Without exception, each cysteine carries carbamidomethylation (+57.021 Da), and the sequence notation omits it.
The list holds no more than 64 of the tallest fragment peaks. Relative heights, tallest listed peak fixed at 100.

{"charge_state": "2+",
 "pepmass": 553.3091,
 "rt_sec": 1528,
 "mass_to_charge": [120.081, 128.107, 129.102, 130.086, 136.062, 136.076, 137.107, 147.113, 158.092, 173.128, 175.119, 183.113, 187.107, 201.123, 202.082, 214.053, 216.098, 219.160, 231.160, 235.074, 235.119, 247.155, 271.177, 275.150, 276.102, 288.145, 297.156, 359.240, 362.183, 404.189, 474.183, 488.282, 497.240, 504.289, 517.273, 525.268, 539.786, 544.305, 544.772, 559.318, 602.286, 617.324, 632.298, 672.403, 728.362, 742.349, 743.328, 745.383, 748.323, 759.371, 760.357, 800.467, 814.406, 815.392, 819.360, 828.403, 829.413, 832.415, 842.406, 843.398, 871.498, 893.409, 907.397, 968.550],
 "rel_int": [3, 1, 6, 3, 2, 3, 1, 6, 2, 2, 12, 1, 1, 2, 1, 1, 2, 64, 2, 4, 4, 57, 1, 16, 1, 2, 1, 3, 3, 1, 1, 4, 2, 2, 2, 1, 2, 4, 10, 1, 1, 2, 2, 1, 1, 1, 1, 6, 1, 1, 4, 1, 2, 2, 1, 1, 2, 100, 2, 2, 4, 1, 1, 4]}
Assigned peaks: 129.102 (y1-H2O+); 130.086 (y1-NH3+); 147.113 (y1+); 235.119 (b2+); 288.145 (b3-H2O+); 488.282 (y5+); 544.305 (precursor-H2O++); 559.318 (y6+); 672.403 (y7+); 800.467 (y8+); 828.403 (b9-H2O+); 871.498 (y9+); 968.550 (y10+)
Top hit: HPAQLANGGLK
Confidence in the match: highly likely, 90%
Monoisotopic mass: 1104.6040 Da; Backbone bonds with an ion: 7 of 10; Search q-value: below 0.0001; Taxon: Homo sapiens; Order not fixed by the main ion series: N7-L10

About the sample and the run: The sample originates from Homo sapiens. Protease: trypsin. How were the spectra acquired? On Q Exactive HF, using HCD.